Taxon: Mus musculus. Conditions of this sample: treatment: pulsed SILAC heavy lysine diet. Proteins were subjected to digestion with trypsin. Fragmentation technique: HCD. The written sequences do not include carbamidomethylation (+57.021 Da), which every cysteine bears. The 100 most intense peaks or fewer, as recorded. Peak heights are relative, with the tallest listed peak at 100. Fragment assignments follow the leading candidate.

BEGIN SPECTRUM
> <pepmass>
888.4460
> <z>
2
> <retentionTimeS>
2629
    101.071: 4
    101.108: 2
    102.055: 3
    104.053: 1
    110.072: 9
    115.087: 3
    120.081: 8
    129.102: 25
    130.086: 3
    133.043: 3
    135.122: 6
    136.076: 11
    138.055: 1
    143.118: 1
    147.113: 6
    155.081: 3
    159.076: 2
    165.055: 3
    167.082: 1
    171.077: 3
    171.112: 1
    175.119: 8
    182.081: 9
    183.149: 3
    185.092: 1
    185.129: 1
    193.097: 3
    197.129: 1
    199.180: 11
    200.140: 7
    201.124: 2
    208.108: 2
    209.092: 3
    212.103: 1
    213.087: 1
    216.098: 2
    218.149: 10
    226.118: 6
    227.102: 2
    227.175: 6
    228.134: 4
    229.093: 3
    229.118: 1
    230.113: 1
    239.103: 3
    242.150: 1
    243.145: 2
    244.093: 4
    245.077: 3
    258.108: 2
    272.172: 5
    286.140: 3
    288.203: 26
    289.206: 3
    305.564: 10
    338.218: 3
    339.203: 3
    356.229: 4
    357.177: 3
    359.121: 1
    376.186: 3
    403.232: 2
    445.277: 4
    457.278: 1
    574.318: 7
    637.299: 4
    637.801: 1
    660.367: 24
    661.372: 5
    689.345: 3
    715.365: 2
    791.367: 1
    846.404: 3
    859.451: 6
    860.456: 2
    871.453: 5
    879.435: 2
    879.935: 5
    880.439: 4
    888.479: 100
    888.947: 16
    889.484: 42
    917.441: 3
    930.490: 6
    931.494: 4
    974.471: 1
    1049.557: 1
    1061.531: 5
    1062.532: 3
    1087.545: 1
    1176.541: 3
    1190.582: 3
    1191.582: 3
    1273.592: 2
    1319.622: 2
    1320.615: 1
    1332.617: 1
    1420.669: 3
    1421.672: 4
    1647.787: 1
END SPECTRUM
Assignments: 147.113: y1 +K; 218.149: y2 +A; 445.277: y4 +NI; 574.318: y5 +E; 689.345: y6 +D; 859.451: y8 +GL; 930.490: y9 +A; 1061.531: y10 +M; 1190.582: y11 +E; 1319.622: y12 +E; 1420.669: y13 +T; 1647.787: y15 +NL; 243.145: b2 +KN; 356.229: b3 +L; 457.278: b4 +T; 715.365: b6 +EE; 846.404: b7 +M; 917.441: b8 +A; 974.471: b9 +G; 1087.545: b10 +L; 129.102: y1-H2O; 130.086: y1-NH3; 200.140: y2-H2O; 201.124: y2-NH3; 226.118: b2-NH3; 338.218: b3-H2O; 339.203: b3-NH3; 101.108: a1; 879.435: parent-H2O++; 879.935: parent-NH3++; 242.150: int(AGL); 286.140: int(GLD); 357.177: int(ENI); 359.121: int(DEN); 102.055: imm E; 104.053: imm M; 860.456: y8 M+1; 880.439: parent-NH3++ M+1; 931.494: y9 M+1; 1062.532: y10 M+1; 1191.582: y11 M+1; 1320.615: y12 M+1; 1421.672: y13 M+1
Peptide call: KNLTEEMAGLDENIAK (0.99)
Modifications: none; Molecular formula: C74H126N20O28S; Precursor mass error: +0.2 ppm; Share of listed intensity explained: 30%; Bonds covered: 14 of 15; Cleavage: one end was not made by the enzyme; Stretches of unproven order: N13-I14